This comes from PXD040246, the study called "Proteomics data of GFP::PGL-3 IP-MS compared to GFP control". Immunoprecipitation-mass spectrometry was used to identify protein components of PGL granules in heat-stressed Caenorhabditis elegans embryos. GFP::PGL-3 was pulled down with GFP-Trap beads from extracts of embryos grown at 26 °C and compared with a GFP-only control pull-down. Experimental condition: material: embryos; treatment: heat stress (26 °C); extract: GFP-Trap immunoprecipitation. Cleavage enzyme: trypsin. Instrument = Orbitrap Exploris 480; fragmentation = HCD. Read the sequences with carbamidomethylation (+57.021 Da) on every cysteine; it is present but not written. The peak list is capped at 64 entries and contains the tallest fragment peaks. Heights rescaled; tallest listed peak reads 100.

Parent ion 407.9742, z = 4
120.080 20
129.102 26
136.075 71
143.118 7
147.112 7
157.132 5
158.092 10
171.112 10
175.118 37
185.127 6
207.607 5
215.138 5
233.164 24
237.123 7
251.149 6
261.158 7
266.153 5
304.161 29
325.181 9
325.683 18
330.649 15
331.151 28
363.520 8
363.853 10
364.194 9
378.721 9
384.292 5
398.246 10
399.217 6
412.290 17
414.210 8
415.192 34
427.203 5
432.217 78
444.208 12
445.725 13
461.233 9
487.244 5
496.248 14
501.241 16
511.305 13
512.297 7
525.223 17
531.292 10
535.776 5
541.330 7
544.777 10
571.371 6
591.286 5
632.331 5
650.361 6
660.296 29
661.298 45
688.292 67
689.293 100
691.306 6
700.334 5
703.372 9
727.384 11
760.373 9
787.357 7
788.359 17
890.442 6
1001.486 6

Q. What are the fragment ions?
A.
136.075 immonium Y
158.092 y1-NH3
175.118 y1
363.520 y9^3
363.853 y9^3 13C
364.194 y6^2
384.292 a4
412.290 b4
445.725 y7^2
487.244 y8-H2O^2
496.248 y8^2
511.305 y4
535.776 y9-H2O^2
541.330 b5
544.777 y9^2
727.384 y6
890.442 y7

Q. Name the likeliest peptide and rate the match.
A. KLGIEPTYSEAHKR - 0.99

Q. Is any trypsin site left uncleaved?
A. 2, located after K1 and K13.

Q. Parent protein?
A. Probable splicing factor, arginine/serine-rich 2 (rsp-2, Q23120), residues 134 to 147.

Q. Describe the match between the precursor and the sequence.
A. Theoretical m/z 407.9743; mass error -0.3 ppm.

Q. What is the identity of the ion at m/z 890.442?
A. The peak at m/z 890.442 comes from y7, that is, the last 7 residues (YSEAHKR), charge 1+.